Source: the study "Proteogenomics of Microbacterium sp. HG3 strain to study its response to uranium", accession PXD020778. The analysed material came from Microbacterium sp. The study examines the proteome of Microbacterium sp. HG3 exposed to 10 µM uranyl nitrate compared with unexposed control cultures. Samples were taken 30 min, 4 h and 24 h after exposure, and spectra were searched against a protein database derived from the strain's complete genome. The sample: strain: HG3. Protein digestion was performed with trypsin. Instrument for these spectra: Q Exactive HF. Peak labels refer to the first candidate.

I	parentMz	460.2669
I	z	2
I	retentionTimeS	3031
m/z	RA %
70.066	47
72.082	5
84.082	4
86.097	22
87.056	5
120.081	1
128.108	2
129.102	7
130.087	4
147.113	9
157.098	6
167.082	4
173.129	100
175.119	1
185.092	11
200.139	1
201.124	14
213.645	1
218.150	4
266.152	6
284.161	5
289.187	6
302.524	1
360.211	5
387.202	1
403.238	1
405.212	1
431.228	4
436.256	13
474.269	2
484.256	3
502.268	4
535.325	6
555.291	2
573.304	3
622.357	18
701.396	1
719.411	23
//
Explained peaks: imm P = 70.066 | imm V = 72.082 | imm K-NH3 = 84.082 | imm L/I = 86.097 | imm F = 120.081 | y1-H2O = 129.102 | y1-NH3 = 130.087 | y1 = 147.113 | int(PS-CO) = 157.098 | int(PS-H2O) = 167.082 | a2 = 173.129 | int(PS) = 185.092 | y2-H2O = 200.139 | b2 = 201.124 | y2 = 218.150 | int(PSV-H2O) = 266.152 | int(PSV) = 284.161 | y3 = 289.187 | y7++ = 360.211 | int(SVFA) = 405.212 | int(PSVF) = 431.228 | y4 = 436.256 | int(PSVFA) = 502.268 | y5 = 535.325 | int(PSVFAA) = 573.304 | y6 = 622.357 | y7-H2O = 701.396 | y7 = 719.411
Rank 1: SLPSVFAAK, probability 0.99
Theoretical neutral mass: 918.5175 Da
Precursor mass error: +1.9 ppm
Share of listed intensity explained: 95%
Bond coverage: 7 of 8
Neutral mass: 918.519 Da